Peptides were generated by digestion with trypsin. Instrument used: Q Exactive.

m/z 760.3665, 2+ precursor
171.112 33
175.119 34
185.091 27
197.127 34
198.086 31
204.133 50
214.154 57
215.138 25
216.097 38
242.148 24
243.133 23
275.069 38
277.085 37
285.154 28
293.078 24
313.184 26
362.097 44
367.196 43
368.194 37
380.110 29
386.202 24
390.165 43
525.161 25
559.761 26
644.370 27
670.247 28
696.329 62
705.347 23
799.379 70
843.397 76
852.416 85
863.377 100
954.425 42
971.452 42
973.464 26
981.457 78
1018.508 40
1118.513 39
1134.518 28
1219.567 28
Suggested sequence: GLNTYQFGSNAYGK
Probability: 90%
Molecular formula: C68H98N18O22
Calculated monoisotopic mass: 1518.7103 Da
Mass error: +5.4 ppm
Intensity explained: 29%
Backbone bonds with an ion: 8 of 13
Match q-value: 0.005
Ions assigned:
b2: 171.11
y2: 204.13
b3: 285.15
y3: 367.20
b4-H2O: 368.19
b4: 386.20
y7: 696.33
y8: 843.40
y9-NH3: 954.43
y9: 971.45
y10: 1134.52